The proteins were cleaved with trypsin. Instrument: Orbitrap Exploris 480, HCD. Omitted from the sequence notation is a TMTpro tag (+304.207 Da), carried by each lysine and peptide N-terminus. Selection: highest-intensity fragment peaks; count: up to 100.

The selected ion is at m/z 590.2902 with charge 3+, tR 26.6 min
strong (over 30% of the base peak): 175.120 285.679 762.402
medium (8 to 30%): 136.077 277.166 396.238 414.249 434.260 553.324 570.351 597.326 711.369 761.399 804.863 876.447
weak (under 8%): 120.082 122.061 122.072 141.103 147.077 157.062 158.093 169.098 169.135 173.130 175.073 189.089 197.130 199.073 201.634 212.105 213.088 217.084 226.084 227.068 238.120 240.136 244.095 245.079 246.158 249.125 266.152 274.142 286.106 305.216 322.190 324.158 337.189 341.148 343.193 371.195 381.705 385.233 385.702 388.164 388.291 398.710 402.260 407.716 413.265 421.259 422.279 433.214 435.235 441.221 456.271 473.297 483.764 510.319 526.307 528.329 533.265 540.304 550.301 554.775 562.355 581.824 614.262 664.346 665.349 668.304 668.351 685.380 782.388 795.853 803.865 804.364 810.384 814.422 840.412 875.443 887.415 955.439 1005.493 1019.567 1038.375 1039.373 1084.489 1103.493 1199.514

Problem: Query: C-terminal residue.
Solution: Arginine, R.

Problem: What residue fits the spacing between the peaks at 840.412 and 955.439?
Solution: gap=115.027; residue=aspartate (D); residue mass=115.027

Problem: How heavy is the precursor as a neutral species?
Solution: Neutral mass: 1767.849 Da; formula: (m/z − 1.00728) × 3.

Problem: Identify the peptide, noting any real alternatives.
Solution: EYNEDEDPAARR 0.99

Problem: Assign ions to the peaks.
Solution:
285.679 y5++
175.120 y1
570.351 y5
553.324 y5-NH3
277.166 y5-NH3++
434.260 b1
136.077 Imm-Y
711.369 b3
396.238 internal PAAR
597.326 b2
1199.514 b7
456.271 y4-NH3
955.439 b5
169.098 internal PA
407.716 y7++
402.260 y3
141.103 internal PA-CO
201.634 y3++
305.216 intact tag
244.095 internal NE
158.093 y1-NH3
473.297 y4
814.422 y7
385.233 y3-NH3
217.084 internal ED-CO
226.084 internal NE-H2O
398.710 y7-H2O++
245.079 internal ED
227.068 internal ED-H2O
840.412 b4
1084.489 b6
668.351 y6-NH3
343.193 y6++
685.380 y6
213.088 internal DP
240.136 internal PAA
668.304 y11++